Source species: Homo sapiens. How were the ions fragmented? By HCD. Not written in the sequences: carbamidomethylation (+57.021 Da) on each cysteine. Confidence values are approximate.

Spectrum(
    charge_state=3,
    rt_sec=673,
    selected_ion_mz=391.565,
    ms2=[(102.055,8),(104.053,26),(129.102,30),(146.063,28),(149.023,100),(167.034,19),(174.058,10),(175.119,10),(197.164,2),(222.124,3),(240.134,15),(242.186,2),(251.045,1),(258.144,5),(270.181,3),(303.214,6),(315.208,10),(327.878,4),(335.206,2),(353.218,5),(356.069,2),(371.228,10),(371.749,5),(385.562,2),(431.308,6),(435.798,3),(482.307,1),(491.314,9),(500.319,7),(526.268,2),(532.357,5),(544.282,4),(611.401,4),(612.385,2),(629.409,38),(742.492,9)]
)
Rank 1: (+42.01)-MEKLPTKKR - 0.99
Calculated mass: 1171.6747 Da
Intensity explained: 58%
Taxon: Homo sapiens
Observed mass: 1171.673 Da
Ion assignments:
y5: 629.409
a1: 146.063
immonium M: 104.053
internal EK-H2O: 240.134
y1: 175.119
internal EKL: 371.228
y5++: 315.208
b1: 174.058
y8-H2O++: 491.314
y6: 742.492
immonium E: 102.055
y8++: 500.319
y2: 303.214
y3: 431.308
y6++: 371.749
y4: 532.357
internal EKL-H2O: 353.218
internal EK: 258.144
y5-H2O: 611.401
b4: 544.282
y7++: 435.798
b4-H2O: 526.268
p-H2O+++: 385.562
y5-NH3: 612.385
internal KL: 242.186